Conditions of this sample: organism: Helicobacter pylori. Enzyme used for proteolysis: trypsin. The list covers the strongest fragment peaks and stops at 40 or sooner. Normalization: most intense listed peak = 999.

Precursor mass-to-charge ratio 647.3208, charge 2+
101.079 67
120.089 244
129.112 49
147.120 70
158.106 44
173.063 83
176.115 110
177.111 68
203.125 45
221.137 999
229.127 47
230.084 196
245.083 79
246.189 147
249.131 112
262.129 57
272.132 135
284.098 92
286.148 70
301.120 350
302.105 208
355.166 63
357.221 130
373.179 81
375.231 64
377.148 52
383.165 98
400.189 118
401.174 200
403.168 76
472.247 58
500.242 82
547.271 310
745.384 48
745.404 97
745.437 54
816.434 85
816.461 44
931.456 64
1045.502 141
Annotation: 375.231 y3+, 547.271 y5+, 745.404 y7+, 816.434 y8+, 931.456 y9+, 1045.502 y10+, 472.247 y4-H2O+
Likeliest peptide: TFNDAVVGDEVK
Confidence in the match: near certain, 99%
Modifications: none; Elemental formula: C56H88N14O21; Calculated monoisotopic mass: 1292.6248 Da; Explained intensity: 16%; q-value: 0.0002; Observed mass: 1292.627 Da; Stretches of unproven order: T1-F2, G8-D9, E10-K12